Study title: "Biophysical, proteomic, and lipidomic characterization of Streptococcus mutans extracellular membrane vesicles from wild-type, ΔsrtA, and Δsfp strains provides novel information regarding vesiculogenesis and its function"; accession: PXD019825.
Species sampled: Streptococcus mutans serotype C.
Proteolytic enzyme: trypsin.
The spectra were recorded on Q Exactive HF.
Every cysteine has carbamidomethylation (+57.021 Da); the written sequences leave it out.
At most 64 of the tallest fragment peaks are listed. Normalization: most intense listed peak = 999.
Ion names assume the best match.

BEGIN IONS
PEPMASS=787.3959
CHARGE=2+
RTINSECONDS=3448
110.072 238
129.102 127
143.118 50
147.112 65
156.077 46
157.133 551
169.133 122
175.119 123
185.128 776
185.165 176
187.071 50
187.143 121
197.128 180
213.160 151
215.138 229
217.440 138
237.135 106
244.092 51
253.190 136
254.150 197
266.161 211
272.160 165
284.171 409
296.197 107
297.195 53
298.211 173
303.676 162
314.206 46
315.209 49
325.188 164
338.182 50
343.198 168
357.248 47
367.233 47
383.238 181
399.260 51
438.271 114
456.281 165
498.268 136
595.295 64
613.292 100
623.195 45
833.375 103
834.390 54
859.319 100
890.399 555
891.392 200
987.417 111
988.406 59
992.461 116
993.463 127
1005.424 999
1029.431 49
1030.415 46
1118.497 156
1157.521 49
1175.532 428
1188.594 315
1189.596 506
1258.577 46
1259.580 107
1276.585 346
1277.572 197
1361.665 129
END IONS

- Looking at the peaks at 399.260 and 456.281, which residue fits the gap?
  Peak-to-peak difference 57.021; matches glycine (G), residue mass 57.021.

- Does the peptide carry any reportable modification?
  Yes, the peptide has deamidation on N7.

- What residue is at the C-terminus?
  Residue: lysine (K).

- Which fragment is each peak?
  {"y1 +K": 147.112, "y2 +H": 284.171, "y3 +V": 383.238, "y4 +D": 498.268, "y5 +D": 613.292, "y7 +GY": 833.375, "y8 +G": 890.399, "y9 +N[Deamidated]": 1005.424, "y10 +L": 1118.497, "y11 +G": 1175.532, "y12 +T": 1276.585, "b2 +AL": 185.128, "b3 +L": 298.211, "b4 +T": 399.260, "b5 +G": 456.281, "y1-H2O": 129.102, "y2-H2O": 266.161, "y9-H2O": 987.417, "y9-NH3": 988.406, "y11-H2O": 1157.521, "y12-H2O": 1258.577, "b5-H2O": 438.271, "a2": 157.133, "int(LT-CO)": 187.143, "int(LT-H2O)": 197.128, "int(LT)": 215.138, "int(VH)": 237.135, "int(LTG-H2O)": 254.150, "int(LTG)": 272.160, "Imm-H": 110.072}

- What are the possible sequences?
  ALLTGLN[Deamidated]GGYDDVHK - very high, 99%

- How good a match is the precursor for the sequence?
  Computed m/z 787.3965, giving -0.7 ppm error.

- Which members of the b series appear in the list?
  b2, b3, b4 and b5.

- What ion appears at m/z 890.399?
  The annotation at m/z 890.399 is y8, which stands for the last 8 residues (GGYDDVHK), charge 1+.

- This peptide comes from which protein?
  Formate acetyltransferase (pfl, Q59934), residues 441 to 455.